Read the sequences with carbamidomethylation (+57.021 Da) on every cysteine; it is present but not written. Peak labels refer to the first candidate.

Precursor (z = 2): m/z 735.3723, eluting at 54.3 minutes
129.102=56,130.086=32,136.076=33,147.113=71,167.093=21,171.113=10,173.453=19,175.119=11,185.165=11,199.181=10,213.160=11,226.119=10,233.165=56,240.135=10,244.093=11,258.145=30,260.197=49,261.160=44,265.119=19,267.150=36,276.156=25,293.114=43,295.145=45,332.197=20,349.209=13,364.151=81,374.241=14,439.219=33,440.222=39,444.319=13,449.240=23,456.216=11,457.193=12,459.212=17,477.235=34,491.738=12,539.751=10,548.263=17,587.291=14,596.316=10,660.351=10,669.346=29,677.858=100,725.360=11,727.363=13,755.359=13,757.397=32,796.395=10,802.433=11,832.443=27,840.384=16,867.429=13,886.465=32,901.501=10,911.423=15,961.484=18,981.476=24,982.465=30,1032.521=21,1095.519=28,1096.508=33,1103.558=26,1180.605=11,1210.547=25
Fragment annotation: 129.102 (y1-H2O); 130.086 (y1-NH3); 147.113 (y1); 260.197 (y2); 374.241 (y3); 456.216 (b8++); 491.738 (b9++); 539.751 (b10-H2O++); 596.316 (internal PNRVE); 669.346 (y12-NH3++); 677.858 (y12++); 725.360 (internal PNRVEE); 840.384 (b7); 911.423 (b8); 982.465 (b9); 1096.508 (b10); 1210.547 (b11)
Ranking:
#1 DPNRVEEAANNLK (99%)
PTMs: none; Chemical formula: C60H100N20O23; Calculated monoisotopic mass: 1468.7270 Da; Mass error: +2.1 ppm; Cleavages seen: 7 of 12; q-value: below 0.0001; From protein: Acetyl-coenzyme A carboxylase carboxyl transferase subunit alpha (accA, Q8RG99)

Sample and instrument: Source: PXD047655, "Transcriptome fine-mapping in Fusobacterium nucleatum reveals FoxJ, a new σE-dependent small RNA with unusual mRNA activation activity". The sample analysed here came from Fusobacterium nucleatum subsp. nucleatum ATCC 23726. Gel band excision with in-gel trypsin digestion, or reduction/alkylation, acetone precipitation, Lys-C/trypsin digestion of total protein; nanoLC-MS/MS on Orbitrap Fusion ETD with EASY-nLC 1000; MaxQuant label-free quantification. Experimental condition: strain: ATCC 23726; material: cells; genome: NZ_CP028109.1. Digested with trypsin. Instrument: Orbitrap Fusion; fragmentation: HCD.